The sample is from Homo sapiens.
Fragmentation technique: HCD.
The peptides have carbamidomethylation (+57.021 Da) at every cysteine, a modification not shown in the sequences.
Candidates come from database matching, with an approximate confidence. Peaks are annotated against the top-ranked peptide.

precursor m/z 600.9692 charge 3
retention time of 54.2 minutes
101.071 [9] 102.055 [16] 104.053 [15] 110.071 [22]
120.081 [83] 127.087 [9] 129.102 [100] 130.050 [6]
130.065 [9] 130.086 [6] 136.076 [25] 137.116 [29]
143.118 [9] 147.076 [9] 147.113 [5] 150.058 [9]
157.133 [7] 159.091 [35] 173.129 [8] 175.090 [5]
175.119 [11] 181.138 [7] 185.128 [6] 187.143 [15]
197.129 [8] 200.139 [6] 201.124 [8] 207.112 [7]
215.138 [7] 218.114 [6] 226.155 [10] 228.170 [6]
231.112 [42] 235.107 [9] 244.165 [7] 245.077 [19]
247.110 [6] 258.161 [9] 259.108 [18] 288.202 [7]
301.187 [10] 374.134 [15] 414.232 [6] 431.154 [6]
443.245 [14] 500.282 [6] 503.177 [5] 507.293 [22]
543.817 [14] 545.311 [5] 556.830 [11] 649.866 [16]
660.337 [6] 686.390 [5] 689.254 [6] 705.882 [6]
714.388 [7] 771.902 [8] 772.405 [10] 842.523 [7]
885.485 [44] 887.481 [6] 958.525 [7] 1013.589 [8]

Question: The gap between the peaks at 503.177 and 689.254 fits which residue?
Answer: A gap of 186.077 fits tryptophan (W), residue mass 186.079.

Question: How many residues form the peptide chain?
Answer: The peptide is 15 residues long.

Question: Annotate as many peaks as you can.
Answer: 147.113 (y_1 +K) | 244.165 (y_2 +P) | 301.187 (y_3 +G) | 545.311 (y_5 +ML) | 660.337 (y_6 +D) | 885.485 (y_8 +PK) | 443.245 (y_8(2+)) | 1013.589 (y_9 +K) | 507.293 (y_9(2+)) | 556.830 (y_10(2+) +V) | 649.866 (y_11(2+) +W) | 714.388 (y_12(2+) +E) | 771.902 (y_13(2+) +D) | 259.108 (b_2 +[-17.0265]-QF) | 374.134 (b_3 +D) | 503.177 (b_4 +E) | 689.254 (b_5 +W) | 129.102 (y_1-18) | 130.086 (y_1-17) | 226.155 (y_2-18) | 705.882 (y_12-17(2+)) | 231.112 (a_2) | 228.170 (int. VK) | 245.077 (int. DE) | 431.154 (int. DEW) | 101.071 (immonium Q) | 102.055 (immonium E) | 104.053 (immonium M) | 120.081 (immonium F) | 159.091 (immonium W) | 772.405 (y_13(2+) M+1)

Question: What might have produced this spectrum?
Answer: [-17.0265]-QFDEWVKPKDMLGPK (99%)